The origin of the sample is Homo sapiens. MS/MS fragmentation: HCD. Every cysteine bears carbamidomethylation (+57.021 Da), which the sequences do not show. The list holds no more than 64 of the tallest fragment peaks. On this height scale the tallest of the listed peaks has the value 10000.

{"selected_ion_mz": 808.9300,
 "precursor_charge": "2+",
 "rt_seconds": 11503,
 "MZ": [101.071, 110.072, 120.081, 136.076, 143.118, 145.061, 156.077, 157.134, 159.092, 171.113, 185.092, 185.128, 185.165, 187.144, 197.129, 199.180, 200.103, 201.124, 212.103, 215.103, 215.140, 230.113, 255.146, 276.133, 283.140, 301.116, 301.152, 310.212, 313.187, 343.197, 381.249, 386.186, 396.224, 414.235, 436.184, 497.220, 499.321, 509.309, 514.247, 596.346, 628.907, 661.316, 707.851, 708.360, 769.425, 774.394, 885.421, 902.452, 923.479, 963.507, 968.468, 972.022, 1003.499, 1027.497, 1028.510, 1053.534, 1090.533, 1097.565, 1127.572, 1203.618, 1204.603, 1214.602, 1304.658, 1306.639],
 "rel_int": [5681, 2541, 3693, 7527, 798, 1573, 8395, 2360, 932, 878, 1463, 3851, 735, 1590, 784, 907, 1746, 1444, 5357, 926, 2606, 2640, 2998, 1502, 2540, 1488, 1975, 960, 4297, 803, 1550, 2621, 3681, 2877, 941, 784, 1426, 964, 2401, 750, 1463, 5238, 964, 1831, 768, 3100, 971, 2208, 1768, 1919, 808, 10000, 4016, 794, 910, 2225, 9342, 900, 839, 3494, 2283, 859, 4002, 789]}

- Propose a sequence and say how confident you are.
  LAQTLSTQLFQMVH
Confidence: firm

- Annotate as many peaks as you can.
  y9: 1090.533
y1: 156.077
immonium Q: 101.071
QT-H2O internal: 212.103
y5: 661.316
b3: 313.187
y8: 1003.499
y11: 1304.658
b2: 185.128
immonium F: 120.081
b4-H2O: 396.224
y10: 1203.618
y6: 774.394
y2: 255.146
b4: 414.235
QT internal: 230.113
y3: 386.186
TL internal: 215.140
immonium H: 110.072
AQT-H2O internal: 283.140
y4: 514.247
a2: 157.134
y7: 902.452
AQT internal: 301.152
y12-NH3²⁺: 708.360
AQ internal: 200.103
TL-CO internal: 187.144
FQ internal: 276.133
LS internal: 201.124
y7-NH3: 885.421
y12-H2O²⁺: 707.851
b5-H2O: 509.309
QTL internal: 343.197
TL-H2O internal: 197.129
y4-NH3: 497.220
b6-H2O: 596.346